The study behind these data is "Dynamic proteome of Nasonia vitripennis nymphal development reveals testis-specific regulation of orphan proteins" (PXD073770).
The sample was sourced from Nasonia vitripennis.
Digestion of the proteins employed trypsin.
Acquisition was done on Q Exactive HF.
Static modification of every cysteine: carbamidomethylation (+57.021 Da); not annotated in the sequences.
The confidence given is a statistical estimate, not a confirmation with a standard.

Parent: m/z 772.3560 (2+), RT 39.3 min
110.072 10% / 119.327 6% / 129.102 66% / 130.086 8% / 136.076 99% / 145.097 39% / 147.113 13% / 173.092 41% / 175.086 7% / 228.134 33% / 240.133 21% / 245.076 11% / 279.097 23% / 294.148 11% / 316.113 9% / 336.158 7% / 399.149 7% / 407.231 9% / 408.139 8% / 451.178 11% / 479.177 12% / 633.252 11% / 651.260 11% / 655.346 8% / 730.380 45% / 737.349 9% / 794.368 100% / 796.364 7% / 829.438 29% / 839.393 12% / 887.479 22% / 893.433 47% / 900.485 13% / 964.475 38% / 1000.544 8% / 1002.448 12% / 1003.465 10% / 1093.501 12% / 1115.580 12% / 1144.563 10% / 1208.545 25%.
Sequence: TAYDEAVGSNELM(ox)K, 90%
PTMs: oxidation on M13; Elemental formula: C64H102N16O26S; Calculated mass: 1542.6872 Da; Bond coverage: 10 of 13; Stretches of unproven order: T1-A2, S9-E11
Annotated peaks:
110.072 10% "?" / 119.327 6% "?" / 129.102 66% "y1-H2O" / 130.086 8% "y1-NH3" / 136.076 99% "immonium Y" / 145.097 39% "a2" / 147.113 13% "y1" / 173.092 41% "b2" / 175.086 7% "?" / 228.134 33% "internal-AVG" / 240.133 21% "?" / 245.076 11% "internal-DE" / 279.097 23% "internal-YD" / 294.148 11% "y2" / 316.113 9% "internal-DEA" / 336.158 7% "b3" / 399.149 7% "?" / 407.231 9% "y3" / 408.139 8% "internal-YDE" / 451.178 11% "b4" / 479.177 12% "internal-AYDE" / 633.252 11% "b6-H2O" / 651.260 11% "b6" / 655.346 8% "?" / 730.380 45% "?" / 737.349 9% "y6" / 794.368 100% "y7" / 796.364 7% "?" / 829.438 29% "y8-CH4SO" / 839.393 12% "?" / 887.479 22% "?" / 893.433 47% "y8" / 900.485 13% "?" / 964.475 38% "y9" / 1000.544 8% "?" / 1002.448 12% "?" / 1003.465 10% "?" / 1093.501 12% "?" / 1115.580 12% "?" / 1144.563 10% "?" / 1208.545 25% "y11".